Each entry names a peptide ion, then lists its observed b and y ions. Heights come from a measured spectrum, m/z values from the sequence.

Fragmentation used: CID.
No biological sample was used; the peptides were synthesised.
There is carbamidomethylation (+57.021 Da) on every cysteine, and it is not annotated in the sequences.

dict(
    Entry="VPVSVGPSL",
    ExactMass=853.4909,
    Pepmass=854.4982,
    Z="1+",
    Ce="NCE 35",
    peak_mz=[559.309,539.319,482.297,472.277,373.208,723.404,755.430,383.229,316.187,658.377,296.197,636.372],
    rel=[1000,933,854,693,667,640,547,520,507,133,93,67],
    assignment=["y6","b6","b5","y5","y4","b8","y8","b4","y3","y7","b3","b7"]
)

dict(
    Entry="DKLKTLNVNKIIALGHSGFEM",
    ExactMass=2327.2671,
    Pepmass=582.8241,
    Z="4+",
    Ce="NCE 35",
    peak_mz=[727.079,634.390,684.065,522.331,541.338,695.722,782.993,460.957,616.035,690.932,726.451,764.303,912.551],
    rel=[1000,30,30,20,20,20,20,10,10,10,10,10,10],
    assignment=["b20^3","b11^2","b19^3","b14^3","b15^3","y19^3","b14^2","b12^3","b17^3","b12^2","b13^2","y7","b8"]
)

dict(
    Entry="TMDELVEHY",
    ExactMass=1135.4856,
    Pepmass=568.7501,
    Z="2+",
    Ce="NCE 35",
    peak_mz=[904.405,547.251,233.095,448.183,660.335,789.378,478.213,590.249,348.122,689.317,955.419,477.165,319.140,518.226,818.360,182.081,1035.445],
    rel=[1000,380,180,180,160,130,120,100,90,90,90,80,70,50,30,20,20],
    assignment=["y7","y4","b2","y3","y5","y6","b8^2","b5","b3","b6","b8","b4","y2","y8^2","b7","y1","y8"]
)

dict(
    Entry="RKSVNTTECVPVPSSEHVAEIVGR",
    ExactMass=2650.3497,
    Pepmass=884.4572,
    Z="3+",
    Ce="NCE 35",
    peak_mz=[1280.659,640.833,1175.584,738.894,1476.781,1371.705,686.394,644.373,585.347,636.822,1004.499,1104.539,743.441,787.442,1210.616,1009.543,444.293,573.336,1096.575,1248.132,916.485,954.965,1239.126,538.761,778.398,1161.081,1183.607,592.307,690.367,886.436,1379.728,440.754,821.914,868.443,932.965,983.489,1040.018,1076.515,1272.636,331.209,548.791,588.296,734.882,1091.034,1140.568,372.224,471.304,505.275,880.500,1034.012,1184.084,322.690,394.225,686.356,1771.864],
    rel=[1000,830,580,490,490,410,340,250,240,220,200,180,140,130,110,90,80,80,80,80,70,70,70,60,60,60,60,50,50,50,50,40,40,40,40,40,40,40,40,30,30,30,30,30,30,20,20,20,20,20,20,10,10,10,10],
    assignment=["y12","y12^2","b10","y14^2","y14","b12","b6","y6","b5","b11^2","b18^2","b20^2","y7","b7","b22^2","y9","y4","y5","y10","y23^2","b8","b17^2","b23^2","b9^2","b14^2","b21^2","y11","y11^2","y13^2","b16^2","y13","y8^2","b15^2","y16^2","y17^2","y18^2","b19^2","b9","b11","y3","y10^2","b10^2","b13^2","y20^2","y21^2","y7^2","b4","y9^2","y8","y19^2","y22^2","y6^2","b7^2","b12^2","b16"]
)

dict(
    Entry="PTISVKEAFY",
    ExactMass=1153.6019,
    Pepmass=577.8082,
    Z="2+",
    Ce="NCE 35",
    peak_mz=[843.425,973.535,956.509,487.271,826.467,657.324,498.292,329.150,756.393,182.081,199.108,478.758,1057.556,399.224,312.192,626.387,755.430,529.229,413.737,378.219,400.187,422.216,378.700],
    rel=[1000,940,920,580,490,480,430,380,350,300,250,200,190,160,120,80,80,60,50,40,30,20,10],
    assignment=["y7","b9","y8","b9^2","b8","y5","b5","y2","y6","y1","b2","y8^2","y9","b4","b3","b6","b7","y4","b8^2","b7^2","y3","y7^2","y6^2"]
)

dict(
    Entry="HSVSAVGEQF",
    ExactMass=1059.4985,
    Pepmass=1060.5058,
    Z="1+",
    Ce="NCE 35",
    peak_mz=[895.427,767.368,581.304,737.346,836.415,638.326,482.236,579.277,650.314,923.447,480.209,324.167,411.199,423.187],
    rel=[1000,630,460,200,170,120,100,90,90,80,50,20,10,10],
    assignment=["b9","b8","b6","y7","y8","b7","b5","y5","y6","y9","y4","b3","b4","y3"]
)

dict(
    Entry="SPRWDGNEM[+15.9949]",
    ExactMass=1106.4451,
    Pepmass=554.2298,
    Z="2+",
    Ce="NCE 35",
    peak_mz=[942.406,813.364,642.299,527.273,166.053,466.160,471.707,341.193,295.096,767.266,699.321,581.187,462.187,510.714,409.139,923.368,407.186,185.092],
    rel=[1000,540,430,390,210,190,180,170,160,140,130,90,80,80,60,40,30,10],
    assignment=["b8","b7","b5","b4","y1","y4","b8^2","b3","y2","y6","b6","y5","y7^2","y8^2","y3","y7","b7^2","b2"]
)

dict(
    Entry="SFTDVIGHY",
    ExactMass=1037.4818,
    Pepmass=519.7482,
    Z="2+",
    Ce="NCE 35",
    peak_mz=[804.389,489.246,376.162,235.108,550.251,663.335,703.341,588.314,857.415,336.155,451.182,402.698,429.211,182.081,319.140,476.232,720.356],
    rel=[1000,530,430,330,250,230,220,130,120,90,80,70,60,40,40,20,20],
    assignment=["y7","y4","y3","b2","b5","b6","y6","y5","b8","b3","b4","y7^2","b8^2","y1","y2","y8^2","b7"]
)

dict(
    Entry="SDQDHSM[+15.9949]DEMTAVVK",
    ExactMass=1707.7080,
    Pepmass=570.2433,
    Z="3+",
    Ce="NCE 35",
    peak_mz=[753.832,648.375,517.334,531.177,689.802,466.656,811.345,892.444,777.417,596.698,416.287,732.274,203.066,632.289,583.211,647.222,246.181,520.244,682.740,817.278,345.250,446.726,781.809,932.305,1061.348,409.143,670.243,324.691,331.125,563.760,389.212,446.152],
    rel=[1000,560,460,420,350,240,170,160,130,120,100,100,90,90,60,60,50,50,50,50,40,40,40,40,40,30,30,20,20,20,10,10],
    assignment=["y13^2","y6","y5","b9^2","y12^2","b8^2","y14^2","y8","y7","b10^2","y4","b13^2","b2","y11^2","b5","b11^2","y2","y9^2","b12^2","b7","y3","y8^2","b14^2","b8","b9","b7^2","b6","y6^2","b3","y10^2","y7^2","b4"]
)

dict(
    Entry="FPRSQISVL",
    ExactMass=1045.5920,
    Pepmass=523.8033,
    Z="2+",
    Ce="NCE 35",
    peak_mz=[458.256,450.269,729.404,816.436,915.505,408.722,231.170,616.320,802.478,365.206,318.202,401.230,401.743,431.286,488.262,245.128,308.664,646.377,899.531],
    rel=[1000,560,540,530,290,260,190,150,140,100,80,80,50,50,30,20,20,20,20],
    assignment=["b8^2","y8^2","b6","b7","b8","b7^2","y2","b5","y7","b6^2","y3","b3","y7^2","y4","b4","b2","b5^2","y6","y8"]
)

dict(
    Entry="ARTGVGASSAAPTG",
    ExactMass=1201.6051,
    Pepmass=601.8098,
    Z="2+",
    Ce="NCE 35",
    peak_mz=[929.480,274.140,858.443,564.294,345.177,613.342,513.770,465.244,485.283,590.278,700.374,542.305,718.337,787.406,975.474],
    rel=[1000,400,150,100,70,50,40,30,30,30,30,20,20,20,20],
    assignment=["b11","y3","b10","b13^2","y4","b7","b12^2","b11^2","b5","y7","b8","b6","y9","b9","y12"]
)

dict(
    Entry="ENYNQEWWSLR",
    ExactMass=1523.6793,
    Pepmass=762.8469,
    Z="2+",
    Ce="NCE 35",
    peak_mz=[561.314,375.235,747.394,876.436,1004.495,1118.538,641.304,698.326,964.380,1281.601,288.203,1150.459,649.258,502.751,559.773,778.300,244.093,407.156,521.199,1237.491,1350.575,374.200],
    rel=[1000,720,700,490,220,210,140,120,110,110,100,100,80,40,40,40,30,30,30,30,30,10],
    assignment=["y4","y3","y5","y6","y7","y8","y9^2","y10^2","b7","y9","y2","b8","b5","y7^2","y8^2","b6","b2","b3","b4","b9","b10","y5^2"]
)